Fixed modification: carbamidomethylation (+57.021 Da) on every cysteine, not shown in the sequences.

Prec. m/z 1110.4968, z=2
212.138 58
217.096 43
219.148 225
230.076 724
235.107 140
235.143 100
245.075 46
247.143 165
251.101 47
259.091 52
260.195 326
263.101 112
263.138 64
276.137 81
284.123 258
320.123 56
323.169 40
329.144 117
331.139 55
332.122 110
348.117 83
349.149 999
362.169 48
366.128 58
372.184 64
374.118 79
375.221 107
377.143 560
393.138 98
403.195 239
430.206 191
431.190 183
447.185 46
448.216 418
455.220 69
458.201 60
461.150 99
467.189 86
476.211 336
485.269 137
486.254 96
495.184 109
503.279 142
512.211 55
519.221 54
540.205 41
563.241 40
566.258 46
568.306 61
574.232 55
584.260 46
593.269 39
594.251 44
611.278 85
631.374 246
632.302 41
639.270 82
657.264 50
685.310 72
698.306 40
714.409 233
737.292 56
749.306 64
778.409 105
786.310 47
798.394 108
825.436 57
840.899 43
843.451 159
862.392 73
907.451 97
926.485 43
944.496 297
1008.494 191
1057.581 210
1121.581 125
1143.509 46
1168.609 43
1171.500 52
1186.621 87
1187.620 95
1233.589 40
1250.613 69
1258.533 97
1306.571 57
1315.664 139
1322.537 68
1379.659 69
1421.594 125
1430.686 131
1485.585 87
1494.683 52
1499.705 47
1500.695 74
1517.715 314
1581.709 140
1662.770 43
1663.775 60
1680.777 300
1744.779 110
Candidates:
  GGDFVYSDEELTEM[Oxidation]KQDIK (99%)
Modified residues: oxidation on M14
Formula: C95H146N22O37S
Monoisotopic mass: 2218.9940 Da
Intensity explained: 63%
Backbone bonds with an ion: 15 of 18
Organism: Flavobacterium johnsoniae
Precursor neutral mass: 2218.979 Da
Ions assigned: b3 230.076 | y2 260.195 | int. GDF 320.123 | int. YSD-H2O 348.117 | a4 349.149 | int. DFV 362.169 | int. YSD 366.128 | int. KQD 372.184 | int. DEE 374.118 | y3 375.221 | b4 377.143 | a5 448.216 | b5-H2O 458.201 | int. SDEE 461.150 | b5 476.211 | y4-H2O 485.269 | y4-NH3 486.254 | y4 503.279 | int. M[Oxidation]KQD 519.221 | a6 611.278 | y5 631.374 | b6 639.270 | y6-CH4SO 714.409 | y6 778.409 | y7-CH4SO 843.451 | y7 907.451 | y8-CH4SO 944.496 | y8 1008.494 | y9-CH4SO 1057.581 | y9 1121.581 | y10-CH4SO 1186.621 | y10-CH4SO isotope 1187.620 | y10-NH3 1233.589 | y10 1250.613 | y11-CH4SO 1315.664 | y11 1379.659 | y12-CH4SO 1430.686 | y12 1494.683 | y13-CH4SO 1517.715 | y13 1581.709 | y14-CH4SO 1680.777 | y14 1744.779

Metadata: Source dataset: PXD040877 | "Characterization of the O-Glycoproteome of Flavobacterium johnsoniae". The sample material stems from Flavobacterium johnsoniae UW101. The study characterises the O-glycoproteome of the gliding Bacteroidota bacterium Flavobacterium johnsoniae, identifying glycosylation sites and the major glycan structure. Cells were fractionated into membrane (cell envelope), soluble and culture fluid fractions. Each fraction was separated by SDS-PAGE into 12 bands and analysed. Sample conditions: strain: UW101; material: soluble fraction; extract: SDS-PAGE gel bands, trypsin digest. Proteins were subjected to digestion with trypsin. Spectrometer: Orbitrap Fusion Lumos.